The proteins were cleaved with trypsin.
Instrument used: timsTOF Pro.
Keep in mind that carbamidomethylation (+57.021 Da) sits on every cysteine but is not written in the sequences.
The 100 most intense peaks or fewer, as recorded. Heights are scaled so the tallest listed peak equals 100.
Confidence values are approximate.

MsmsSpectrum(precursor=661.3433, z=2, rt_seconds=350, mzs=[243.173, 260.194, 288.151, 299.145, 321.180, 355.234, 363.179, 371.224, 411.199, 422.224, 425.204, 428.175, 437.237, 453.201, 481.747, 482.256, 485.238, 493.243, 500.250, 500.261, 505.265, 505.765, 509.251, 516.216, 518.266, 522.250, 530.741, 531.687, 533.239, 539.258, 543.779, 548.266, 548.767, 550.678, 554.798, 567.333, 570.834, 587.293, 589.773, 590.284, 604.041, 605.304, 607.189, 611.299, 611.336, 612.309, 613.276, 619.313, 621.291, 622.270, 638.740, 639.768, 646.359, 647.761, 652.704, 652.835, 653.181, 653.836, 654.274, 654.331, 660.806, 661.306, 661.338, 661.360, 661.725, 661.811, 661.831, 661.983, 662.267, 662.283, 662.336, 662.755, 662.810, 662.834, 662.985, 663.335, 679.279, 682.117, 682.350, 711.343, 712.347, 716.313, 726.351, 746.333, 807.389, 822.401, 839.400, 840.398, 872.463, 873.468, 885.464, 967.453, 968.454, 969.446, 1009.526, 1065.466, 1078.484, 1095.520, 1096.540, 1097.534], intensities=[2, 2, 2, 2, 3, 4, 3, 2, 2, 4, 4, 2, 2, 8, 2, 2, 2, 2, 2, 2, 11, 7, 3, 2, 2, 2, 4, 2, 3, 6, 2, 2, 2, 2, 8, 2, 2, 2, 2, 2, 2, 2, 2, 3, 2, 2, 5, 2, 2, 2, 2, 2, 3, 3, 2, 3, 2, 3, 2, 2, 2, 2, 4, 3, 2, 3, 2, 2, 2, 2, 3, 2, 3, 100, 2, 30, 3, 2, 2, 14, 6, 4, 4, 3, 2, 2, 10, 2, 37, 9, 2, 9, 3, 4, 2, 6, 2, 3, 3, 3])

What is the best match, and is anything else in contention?
LLQQQTTSTSSK
ID confidence: 99%

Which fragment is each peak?
- y3, 321.180
- y4, 422.224
- y5, 509.251
- y7, 711.343
- y8, 839.400
- y9, 967.453
- y10, 1095.520
- y10++, 548.266
- b3, 355.234
- b5, 611.336
- y8-H2O++, 411.199
- y10-NH3, 1078.484
- y10-H2O++, 539.258
- parent-NH3++, 652.835
- y10++ M+1, 548.767
- y7 M+1, 712.347
- y8 M+1, 840.398
- y9 M+1, 968.454

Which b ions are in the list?
b3 and b5.

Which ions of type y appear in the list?
y3, y4, y5, y7, y8, y9 and y10.